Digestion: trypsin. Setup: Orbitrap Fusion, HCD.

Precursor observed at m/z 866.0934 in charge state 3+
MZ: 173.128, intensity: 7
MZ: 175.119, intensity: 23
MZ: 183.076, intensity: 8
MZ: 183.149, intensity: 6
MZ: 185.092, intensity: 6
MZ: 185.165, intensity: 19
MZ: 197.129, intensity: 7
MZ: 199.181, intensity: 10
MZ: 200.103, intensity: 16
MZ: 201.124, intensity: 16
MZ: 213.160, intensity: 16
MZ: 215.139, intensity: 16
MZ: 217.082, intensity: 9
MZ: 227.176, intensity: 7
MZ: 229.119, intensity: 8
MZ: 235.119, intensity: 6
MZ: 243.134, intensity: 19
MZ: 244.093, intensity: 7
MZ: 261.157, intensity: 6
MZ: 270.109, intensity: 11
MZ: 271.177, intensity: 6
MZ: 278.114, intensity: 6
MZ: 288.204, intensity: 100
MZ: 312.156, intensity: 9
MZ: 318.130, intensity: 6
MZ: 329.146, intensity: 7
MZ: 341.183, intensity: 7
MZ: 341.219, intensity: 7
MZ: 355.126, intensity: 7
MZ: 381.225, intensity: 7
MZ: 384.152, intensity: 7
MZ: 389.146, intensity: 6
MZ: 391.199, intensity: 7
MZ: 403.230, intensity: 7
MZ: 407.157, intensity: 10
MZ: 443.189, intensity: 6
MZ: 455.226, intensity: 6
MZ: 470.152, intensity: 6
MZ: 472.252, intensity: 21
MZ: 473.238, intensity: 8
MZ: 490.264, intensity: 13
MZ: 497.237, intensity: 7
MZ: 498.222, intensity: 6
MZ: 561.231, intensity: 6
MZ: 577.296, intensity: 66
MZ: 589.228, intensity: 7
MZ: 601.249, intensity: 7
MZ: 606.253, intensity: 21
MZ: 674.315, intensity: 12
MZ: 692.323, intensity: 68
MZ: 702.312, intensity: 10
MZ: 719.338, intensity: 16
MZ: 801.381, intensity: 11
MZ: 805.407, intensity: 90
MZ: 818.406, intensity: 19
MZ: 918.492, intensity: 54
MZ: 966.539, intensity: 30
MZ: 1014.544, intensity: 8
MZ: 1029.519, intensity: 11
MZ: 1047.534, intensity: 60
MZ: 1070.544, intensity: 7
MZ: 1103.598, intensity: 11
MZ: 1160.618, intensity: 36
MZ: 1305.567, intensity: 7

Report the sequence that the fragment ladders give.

The 3+ precursor ion, m/z 866.0934, has neutral mass 2595.258 Da.

Here is the y series, read from the C-terminus and starting from water plus a proton (19.018):
y1 175.119: +156.101 = R
y2 288.204: +113.085 = L/I
y3 403.230: +115.026 = D
y4 490.264: +87.034 = S
y5 577.296: +87.032 = S
y6 692.323: +115.027 = D
y7 805.407: +113.084 = L/I
y8 918.492: +113.085 = L/I
y9 1047.534: +129.042 = E
y10 1160.618: +113.084 = L/I
Beyond the last y ion, up to the whole peptide (MH+): 1435.65 = an open gap

b fragments, read from the N-terminus, starting with one proton (1.007):
b2 200.103: +199.096 = tentatively A + Q, order unknown
b3 329.146: +129.043 = E
b4 443.189: +114.043 = N
b5 606.253: +163.064 = Y
b6 719.338: +113.085 = L/I
b7 818.406: +99.068 = V

Between the cleavages of b 818.406 and y 1160.618, by the precursor mass: 618.25 = an open gap

Reading, N- to C-terminus: [199.096]ENYLV[618.25]LELLDSSDLR (unresolved stretches are given as masses). Mass does not tell L from I, so L stands for either.

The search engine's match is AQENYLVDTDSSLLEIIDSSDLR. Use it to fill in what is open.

- AQ: calculated 199.096, observed 199.096
- DTDSSL: calculated 618.250, observed 618.25
Total: 2595.255 Da calculated, 2595.258 Da from the precursor.

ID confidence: 99%
Peaks accounted for: 173.128 = internal SL-CO; 175.119 = y1; 183.076 = b2-NH3; 185.165 = internal LV-CO; 199.181 = internal LL-CO; 200.103 = b2; 201.124 = internal SL; 213.160 = internal LV; 215.139 = internal LE-CO; 217.082 = internal DT; 227.176 = internal LL; 229.119 = internal ID; 243.134 = internal LE; 244.093 = internal EN; 271.177 = y2-NH3; 278.114 = internal NY; 288.204 = y2; 329.146 = b3; 389.146 = internal ENY-H2O; 391.199 = internal NYL; 403.230 = y3; 407.157 = internal ENY; 443.189 = b4; 472.252 = y4-H2O; 473.238 = y4-NH3; 490.264 = y4; 577.296 = y5; 589.228 = b5-NH3; 606.253 = b5; 674.315 = y6-H2O; 692.323 = y6; 702.312 = b6-NH3; 719.338 = b6; 801.381 = b7-NH3; 805.407 = y7; 818.406 = b7; 918.492 = y8; 1029.519 = y9-H2O; 1047.534 = y9; 1160.618 = y10; 1305.567 = b12-H2O